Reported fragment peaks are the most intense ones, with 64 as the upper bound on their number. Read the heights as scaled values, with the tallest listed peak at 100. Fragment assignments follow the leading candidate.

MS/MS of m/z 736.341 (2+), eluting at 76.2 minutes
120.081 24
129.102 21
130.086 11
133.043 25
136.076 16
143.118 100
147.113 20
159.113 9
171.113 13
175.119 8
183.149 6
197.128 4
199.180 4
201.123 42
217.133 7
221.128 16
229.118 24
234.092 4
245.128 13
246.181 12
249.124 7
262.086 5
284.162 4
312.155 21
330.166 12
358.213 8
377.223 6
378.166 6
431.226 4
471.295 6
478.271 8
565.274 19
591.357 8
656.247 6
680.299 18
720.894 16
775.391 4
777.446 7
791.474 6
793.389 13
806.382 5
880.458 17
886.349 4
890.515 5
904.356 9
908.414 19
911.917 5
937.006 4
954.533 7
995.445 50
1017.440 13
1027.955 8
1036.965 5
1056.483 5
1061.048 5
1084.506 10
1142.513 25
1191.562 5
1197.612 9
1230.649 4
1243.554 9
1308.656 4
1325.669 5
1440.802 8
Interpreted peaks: 175.119 -> y1, 565.274 -> y5, 680.299 -> y6, 793.389 -> y7, 908.414 -> y8, 995.445 -> y9, 1142.513 -> y10, 1243.554 -> y11, 229.118 -> b2, 330.166 -> b3, 312.155 -> b3-H2O, 201.123 -> a2, 120.081 -> immonium F
Best match: DLTFSDIDATSMR (confidence 99%)
Modifications: none
Intensity explained: 35%
Cleavages seen: 8 of 12
From protein: Fibronectin (fn1b, A0A8C4NUH6)
Location: 1727-1739
Measured neutral mass: 1470.667 Da
Order not shown by the fragments: D1-L2, A9-M12

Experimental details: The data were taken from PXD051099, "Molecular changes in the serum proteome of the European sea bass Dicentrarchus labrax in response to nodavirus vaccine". The sample was taken from Dicentrarchus labrax. Sample details: material: blood serum. Digestion was done with trypsin. The experiment used Orbitrap Exploris 480 as its mass spectrometer.